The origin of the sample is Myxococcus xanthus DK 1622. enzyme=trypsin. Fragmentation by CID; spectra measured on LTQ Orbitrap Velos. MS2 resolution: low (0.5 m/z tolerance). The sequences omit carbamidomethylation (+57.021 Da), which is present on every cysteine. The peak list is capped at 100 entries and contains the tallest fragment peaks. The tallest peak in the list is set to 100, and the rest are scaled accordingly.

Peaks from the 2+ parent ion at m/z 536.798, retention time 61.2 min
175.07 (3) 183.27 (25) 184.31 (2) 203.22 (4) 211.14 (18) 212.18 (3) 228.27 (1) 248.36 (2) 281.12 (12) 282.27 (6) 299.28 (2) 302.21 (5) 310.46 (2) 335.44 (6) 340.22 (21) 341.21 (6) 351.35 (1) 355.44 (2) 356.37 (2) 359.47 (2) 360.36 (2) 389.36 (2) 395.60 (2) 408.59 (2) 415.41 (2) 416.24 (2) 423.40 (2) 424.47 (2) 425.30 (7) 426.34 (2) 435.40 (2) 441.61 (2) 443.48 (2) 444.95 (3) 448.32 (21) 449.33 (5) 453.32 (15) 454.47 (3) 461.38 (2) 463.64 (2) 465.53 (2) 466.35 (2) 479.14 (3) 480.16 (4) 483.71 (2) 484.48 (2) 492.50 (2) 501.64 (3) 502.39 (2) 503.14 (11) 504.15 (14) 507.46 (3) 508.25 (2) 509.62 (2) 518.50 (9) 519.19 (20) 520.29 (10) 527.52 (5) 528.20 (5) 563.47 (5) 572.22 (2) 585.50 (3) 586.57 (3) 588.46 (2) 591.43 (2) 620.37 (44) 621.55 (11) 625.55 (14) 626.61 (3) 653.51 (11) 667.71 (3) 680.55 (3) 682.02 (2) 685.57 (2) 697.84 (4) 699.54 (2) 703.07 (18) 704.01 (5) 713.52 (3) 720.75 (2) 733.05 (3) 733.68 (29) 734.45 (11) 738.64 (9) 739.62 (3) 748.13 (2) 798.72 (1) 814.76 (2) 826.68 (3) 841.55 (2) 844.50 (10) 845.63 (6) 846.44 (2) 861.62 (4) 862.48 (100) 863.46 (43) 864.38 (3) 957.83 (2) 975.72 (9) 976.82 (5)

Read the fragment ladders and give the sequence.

With m/z 536.798 and charge 2+, the precursor has a neutral mass of 1071.581 Da.

Starting from water plus a proton (19.018), the y series reads from the C-terminus:
y(n) 448.32: +429.30 = residues left unassigned
y(n) 563.47: +115.15 = D
y(n) 620.37: +56.90 = G
y(n) 862.48: +242.11 = a gap that could be E + L/I, or K/Q + N
y(n) 975.72: +113.24 = L/I
What is left from the last y ion to MH+: 96.87 = P

b ladder (N-terminus first), start = proton (1.007):
b2 211.14: +210.13 = a gap that could be L/I + P
b3 340.22: +129.08 = E
b4 453.32: +113.10 = L/I

So far the sequence reads PLELGD<429.30>, with masses in place of the unread parts. Mass does not tell L from I, so L stands for either.

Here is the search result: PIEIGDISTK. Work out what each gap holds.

ISTK accounts for the 429.30 gap (calc. 429.259).
Calculated mass 1071.581 Da; observed 1071.581 Da.

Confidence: firm
Fragment ions: 183.27 a2, 211.14 b2, 340.22 b3, 425.30 a4, 448.32 y4, 449.33 y4 iso1, 453.32 b4, 454.47 b4 iso1, 563.47 y5, 620.37 y6, 621.55 y6 iso1, 844.50 y8-H2O, 845.63 y8-H2O iso1, 862.48 y8, 863.46 y8 iso1, 975.72 y9, 976.82 y9 iso1